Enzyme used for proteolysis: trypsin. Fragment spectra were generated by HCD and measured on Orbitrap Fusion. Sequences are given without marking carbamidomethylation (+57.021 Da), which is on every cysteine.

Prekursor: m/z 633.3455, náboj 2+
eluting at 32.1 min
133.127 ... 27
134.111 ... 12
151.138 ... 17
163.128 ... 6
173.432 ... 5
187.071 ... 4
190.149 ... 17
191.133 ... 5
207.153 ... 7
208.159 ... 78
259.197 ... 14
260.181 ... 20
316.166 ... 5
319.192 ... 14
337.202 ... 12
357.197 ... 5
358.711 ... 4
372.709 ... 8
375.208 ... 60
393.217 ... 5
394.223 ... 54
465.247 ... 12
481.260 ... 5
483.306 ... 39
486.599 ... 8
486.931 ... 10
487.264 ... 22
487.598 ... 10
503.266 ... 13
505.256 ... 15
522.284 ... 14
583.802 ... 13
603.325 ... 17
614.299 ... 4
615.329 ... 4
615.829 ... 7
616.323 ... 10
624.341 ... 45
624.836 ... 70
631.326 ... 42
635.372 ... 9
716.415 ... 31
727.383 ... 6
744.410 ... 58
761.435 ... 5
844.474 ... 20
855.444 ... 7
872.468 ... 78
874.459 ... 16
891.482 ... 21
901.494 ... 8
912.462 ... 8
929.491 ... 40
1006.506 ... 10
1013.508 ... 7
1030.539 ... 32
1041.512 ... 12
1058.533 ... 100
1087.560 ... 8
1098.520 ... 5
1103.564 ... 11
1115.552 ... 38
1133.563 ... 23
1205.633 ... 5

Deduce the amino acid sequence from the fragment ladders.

Precursor m/z 633.3455, charge 2+, neutral mass 1264.676 Da.

y ions, from the C-terminus, starting at water plus a proton (19.018):
y1 151.138: +132.120 = K(+4.03)
y2 208.159: +57.021 = G
y3 337.202: +129.043 = E
y4 394.223: +57.021 = G
y5 522.284: +128.061 = Q
y6 635.372: +113.088 = L/I
y8 891.482: +256.110 = a mass that would fit Q + Q
y9 1006.506: +115.024 = D
y10 1103.564: +97.058 = P
Interval from the last y ion to the full peptide (MH+): 162.12 = R(+6.02)

From the N-terminus, the b series, with one proton (1.007) as its origin:
b(n) 260.181: +259.174 = an unread stretch
b(n) 375.208: +115.027 = D
b(n) 503.266: +128.058 = Q
b(n) 631.326: +128.060 = Q
b(n) 744.410: +113.084 = L/I
b(n) 872.468: +128.058 = Q
b(n) 929.491: +57.023 = G
b(n) 1058.533: +129.042 = E
b(n) 1115.552: +57.019 = G
Last b ion to MH+ minus water: 132.12 = K(+4.03)

This spectrum was matched to R[Label:13C(6)]PDQQLQGEGK[Label:2H(4)], which has a computed mass of 1264.677 Da. The ladders do not distinguish L from I.

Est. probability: 99%
Peak labels: {"y1-H2O": 133.127, "y1-NH3": 134.111, "y1": 151.138, "GE internal": 187.071, "y2-H2O": 190.149, "y2-NH3": 191.133, "y2": 208.159, "b2": 260.181, "b5++": 316.166, "y3-H2O": 319.192, "y3": 337.202, "b3-H2O": 357.197, "b6++": 372.709, "b3": 375.208, "y4": 394.223, "b8++": 465.247, "b4": 503.266, "y5-NH3": 505.256, "y5": 522.284, "b5-NH3": 614.299, "prec-H2O++": 624.341, "prec-NH3++": 624.836, "b5": 631.326, "y6": 635.372, "a6": 716.415, "b6-NH3": 727.383, "b6": 744.410, "a7": 844.474, "b7-NH3": 855.444, "b7": 872.468, "y8-NH3": 874.459, "y8": 891.482, "a8": 901.494, "b8-NH3": 912.462, "b8": 929.491, "y9": 1006.506, "a9": 1030.539, "b9-NH3": 1041.512, "b9": 1058.533, "a10": 1087.560, "b10-NH3": 1098.520, "y10": 1103.564, "b10": 1115.552}